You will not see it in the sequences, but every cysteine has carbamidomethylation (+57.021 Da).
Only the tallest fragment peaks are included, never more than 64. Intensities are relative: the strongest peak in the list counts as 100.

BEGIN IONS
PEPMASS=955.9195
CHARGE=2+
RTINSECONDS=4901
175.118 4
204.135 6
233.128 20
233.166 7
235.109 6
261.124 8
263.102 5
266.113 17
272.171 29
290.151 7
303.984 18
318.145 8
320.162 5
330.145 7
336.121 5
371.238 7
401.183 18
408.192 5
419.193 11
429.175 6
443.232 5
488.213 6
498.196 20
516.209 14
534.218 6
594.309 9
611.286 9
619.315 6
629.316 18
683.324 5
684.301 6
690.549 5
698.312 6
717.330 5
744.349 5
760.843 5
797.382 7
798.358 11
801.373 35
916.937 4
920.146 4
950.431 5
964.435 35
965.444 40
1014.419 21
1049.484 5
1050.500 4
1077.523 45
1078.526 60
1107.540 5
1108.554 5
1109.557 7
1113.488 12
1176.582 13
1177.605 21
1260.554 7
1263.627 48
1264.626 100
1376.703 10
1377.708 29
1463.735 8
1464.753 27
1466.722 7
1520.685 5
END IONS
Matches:
1. DFAGPYFVSEDNM(+15.99)AFGK [highly likely, 85%]
Molecular formula: C87H119N19O28S; Error: +2.7 ppm; Explained intensity: 10%; Bonds covered: 9 of 16; Protein's organism: Bos taurus; Observed mass: 1909.824 Da; Order taken from the database: D1-F2, A3-G4, S9-E10, N12-F15, G16-K17
Assignments:
y2 204.14
a2 235.11
b2 263.10
b5 488.21
y6 683.32
y13^2 760.84
b7 798.36
y9 1014.42
y10-CH4SO 1049.48
b10 1113.49
y11 1260.55
y13 1520.69

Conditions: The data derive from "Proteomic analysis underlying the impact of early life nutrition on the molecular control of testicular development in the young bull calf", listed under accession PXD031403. In terms of species, the sample is from Bos taurus. Sample conditions: material: testes parenchyma. The sample was digested using trypsin. Acquired on Q Exactive with HCD.